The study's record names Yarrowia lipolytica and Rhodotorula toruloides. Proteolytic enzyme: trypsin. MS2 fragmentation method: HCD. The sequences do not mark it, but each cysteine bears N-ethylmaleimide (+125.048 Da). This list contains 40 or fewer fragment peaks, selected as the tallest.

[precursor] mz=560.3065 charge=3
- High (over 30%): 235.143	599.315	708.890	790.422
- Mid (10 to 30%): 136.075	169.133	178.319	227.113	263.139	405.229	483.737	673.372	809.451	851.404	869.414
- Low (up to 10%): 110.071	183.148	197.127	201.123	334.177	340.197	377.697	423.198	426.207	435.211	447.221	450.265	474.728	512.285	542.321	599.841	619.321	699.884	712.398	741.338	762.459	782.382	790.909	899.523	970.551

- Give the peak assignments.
  Imm-H at 110.071 | Imm-Y at 136.075 | a2 at 235.143 | b2 at 263.139 | b3 at 334.177 | internal AFDL at 447.221 | y7++ at 450.265 | y9++ at 542.321 | y10++ at 599.841 | y11++ at 673.372 | y12-H2O++ at 699.884 | y12++ at 708.890 | y6 at 762.459 | y13++ at 790.422 | y7 at 899.523 | y8 at 970.551

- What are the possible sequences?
  VYAFDLAHQLAFRK - 0.99
Probable second peptide in the scan: DLGHPVYSPLSTAIHA, charge 3, m/z 559.96; its peaks: y2 at 227.113 | y3 at 340.197 | b4 at 423.198 | y5 at 512.285 | y6 at 599.315 | b6 at 619.321 | y7 at 712.398 | b7 at 782.382 | y8 at 809.451 | b8 at 869.414